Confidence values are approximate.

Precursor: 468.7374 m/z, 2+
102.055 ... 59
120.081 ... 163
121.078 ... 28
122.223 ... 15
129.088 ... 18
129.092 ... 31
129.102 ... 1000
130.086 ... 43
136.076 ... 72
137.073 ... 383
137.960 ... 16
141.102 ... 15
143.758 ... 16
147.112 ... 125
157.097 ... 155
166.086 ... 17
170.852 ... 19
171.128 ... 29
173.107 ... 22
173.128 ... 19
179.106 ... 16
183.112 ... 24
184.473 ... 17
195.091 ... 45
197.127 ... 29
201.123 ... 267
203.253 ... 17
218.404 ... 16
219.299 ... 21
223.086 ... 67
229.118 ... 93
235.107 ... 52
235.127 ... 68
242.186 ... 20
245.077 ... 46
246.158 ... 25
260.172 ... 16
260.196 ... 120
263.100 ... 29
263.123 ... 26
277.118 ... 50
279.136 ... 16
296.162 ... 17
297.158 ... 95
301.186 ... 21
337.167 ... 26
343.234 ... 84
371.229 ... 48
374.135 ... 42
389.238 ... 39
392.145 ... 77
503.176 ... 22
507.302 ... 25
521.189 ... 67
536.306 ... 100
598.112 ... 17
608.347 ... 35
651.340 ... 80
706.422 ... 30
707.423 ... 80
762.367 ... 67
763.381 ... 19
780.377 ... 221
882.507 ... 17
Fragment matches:
- a2, 129.102
- internal VE-CO, 201.123
- y6, 780.377
- imm(F), 120.081
- b2, 157.097
- y1, 147.112
- y2, 260.196
- y4, 536.306
- internal VE, 229.118
- y5, 651.340
- internal EDF, 392.145
- internal EDFE, 521.189
- y6-H2O, 762.367
- imm(E), 102.055
- internal DF-CO, 235.107
- internal FE, 277.118
- y3-H2O, 371.229
- internal ED, 245.077
- y1-NH3, 130.086
- internal EDF-H2O, 374.135
- y3, 389.238
- internal DF, 263.100
- y2-H2O, 242.186
Plausible peptides:
#1 GVEDFELK	0.99
Modified residues: none | Matched intensity: 65% | Protein: glutathione transferase (GSTF9, A9SIY1) | Protein positions: 28-35 | Residues the ladder does not order: G1-V2

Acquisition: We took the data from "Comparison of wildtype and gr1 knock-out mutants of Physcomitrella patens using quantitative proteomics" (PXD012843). The sample comes from Physcomitrium patens. Peptides were generated by digestion with trypsin. The instrument was Q Exactive, and the fragmentation method was HCD.